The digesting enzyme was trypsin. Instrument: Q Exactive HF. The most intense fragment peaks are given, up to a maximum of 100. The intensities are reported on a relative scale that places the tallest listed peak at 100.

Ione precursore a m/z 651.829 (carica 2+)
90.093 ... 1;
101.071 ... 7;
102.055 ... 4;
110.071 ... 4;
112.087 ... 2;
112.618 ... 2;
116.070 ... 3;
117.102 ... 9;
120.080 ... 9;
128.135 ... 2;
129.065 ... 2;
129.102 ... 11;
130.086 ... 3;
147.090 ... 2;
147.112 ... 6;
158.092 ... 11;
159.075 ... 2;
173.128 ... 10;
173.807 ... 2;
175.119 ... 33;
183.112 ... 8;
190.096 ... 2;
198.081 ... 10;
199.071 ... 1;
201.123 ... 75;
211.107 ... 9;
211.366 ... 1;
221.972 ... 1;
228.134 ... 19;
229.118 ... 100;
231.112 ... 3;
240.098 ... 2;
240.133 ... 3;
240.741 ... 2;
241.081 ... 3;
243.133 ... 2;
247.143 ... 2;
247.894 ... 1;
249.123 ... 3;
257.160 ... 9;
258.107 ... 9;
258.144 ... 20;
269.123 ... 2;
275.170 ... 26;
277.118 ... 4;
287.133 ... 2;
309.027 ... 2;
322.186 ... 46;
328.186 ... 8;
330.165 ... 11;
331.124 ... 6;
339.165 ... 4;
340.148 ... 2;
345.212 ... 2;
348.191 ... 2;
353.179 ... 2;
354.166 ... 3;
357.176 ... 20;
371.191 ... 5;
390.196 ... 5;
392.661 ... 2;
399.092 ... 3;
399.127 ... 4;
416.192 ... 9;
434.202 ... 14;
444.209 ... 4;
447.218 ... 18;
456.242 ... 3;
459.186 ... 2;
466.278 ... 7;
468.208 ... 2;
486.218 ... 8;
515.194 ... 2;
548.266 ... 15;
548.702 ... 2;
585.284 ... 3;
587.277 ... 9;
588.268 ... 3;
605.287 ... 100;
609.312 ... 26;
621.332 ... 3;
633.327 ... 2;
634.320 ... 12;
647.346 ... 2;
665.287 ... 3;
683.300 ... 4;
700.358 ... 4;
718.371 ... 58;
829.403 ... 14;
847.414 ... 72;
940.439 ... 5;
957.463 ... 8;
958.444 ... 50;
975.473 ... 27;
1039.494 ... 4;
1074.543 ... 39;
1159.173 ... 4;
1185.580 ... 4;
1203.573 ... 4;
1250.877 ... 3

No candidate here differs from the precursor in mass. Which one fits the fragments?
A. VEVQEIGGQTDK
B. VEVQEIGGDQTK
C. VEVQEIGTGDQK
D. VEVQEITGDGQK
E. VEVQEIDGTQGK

C
Matched b and y ion counts: 12 for A, 12 for B, 15 for C, 13 for D and 11 for E.

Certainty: 0.99
Identified fragments: 101.071 is imm(Q) | 102.055 is imm(E) | 129.102 is y1-H2O+ | 130.086 is y1-NH3+ | 147.112 is y1+ | 159.075 is internal-GT | 201.123 is a2+ | 211.107 is b2-H2O+ | 228.134 is internal-VQ | 229.118 is b2+ | 240.098 is internal-QE-H2O | 243.133 is internal-EI | 257.160 is y2-H2O+ | 258.107 is internal-QE | 258.144 is y2-NH3+ | 275.170 is y2+ | 328.186 is b3+ | 331.124 is internal-GTGD | 339.165 is internal-EVQ-H2O | 353.179 is internal-QEI-H2O | 357.176 is internal-EVQ | 371.191 is internal-QEI | 390.196 is y3+ | 447.218 is y4+ | 456.242 is b4+ | 486.218 is internal-EVQE | 548.266 is y5+ | 585.284 is b5+ | 587.277 is y6-H2O+ | 605.287 is y6+ | 700.358 is y7-H2O+ | 718.371 is y7+ | 829.403 is y8-H2O+ | 847.414 is y8+ | 957.463 is y9-H2O+ | 958.444 is y9-NH3+ | 975.473 is y9+ | 1074.543 is y10+ | 1185.580 is y11-H2O+ | 1203.573 is y11+